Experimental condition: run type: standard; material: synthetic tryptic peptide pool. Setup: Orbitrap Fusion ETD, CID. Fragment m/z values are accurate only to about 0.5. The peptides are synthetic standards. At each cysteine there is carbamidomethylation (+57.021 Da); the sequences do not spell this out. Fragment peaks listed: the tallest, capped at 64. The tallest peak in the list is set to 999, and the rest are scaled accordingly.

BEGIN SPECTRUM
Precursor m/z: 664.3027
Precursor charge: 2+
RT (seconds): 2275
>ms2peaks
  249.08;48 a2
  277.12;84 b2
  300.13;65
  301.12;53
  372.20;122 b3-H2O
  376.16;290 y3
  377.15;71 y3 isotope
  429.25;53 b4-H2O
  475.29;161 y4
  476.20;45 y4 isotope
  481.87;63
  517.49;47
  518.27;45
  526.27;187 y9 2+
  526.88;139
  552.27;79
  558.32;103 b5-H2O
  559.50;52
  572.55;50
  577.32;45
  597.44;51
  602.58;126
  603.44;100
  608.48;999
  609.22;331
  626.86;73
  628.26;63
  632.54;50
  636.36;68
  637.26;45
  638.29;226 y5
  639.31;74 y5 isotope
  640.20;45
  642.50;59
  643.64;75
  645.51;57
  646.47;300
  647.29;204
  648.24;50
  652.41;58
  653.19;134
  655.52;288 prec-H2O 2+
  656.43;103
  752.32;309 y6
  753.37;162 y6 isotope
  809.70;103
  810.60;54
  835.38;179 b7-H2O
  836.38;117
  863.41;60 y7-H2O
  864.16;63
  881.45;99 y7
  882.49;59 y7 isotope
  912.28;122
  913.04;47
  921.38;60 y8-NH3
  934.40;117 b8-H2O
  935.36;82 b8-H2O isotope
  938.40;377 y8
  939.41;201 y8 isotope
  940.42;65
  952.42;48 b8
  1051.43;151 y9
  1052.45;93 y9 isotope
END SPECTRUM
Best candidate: EFLGENYVHYG (prob. 99%)
Modified residues: none
Elemental formula: C62H82N14O19
Share of listed intensity explained: 47%
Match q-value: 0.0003
Observed mass: 1326.591 Da
Cleavage: one end was not made by the enzyme
Residues the ladder does not order: E1-F2, H9-G11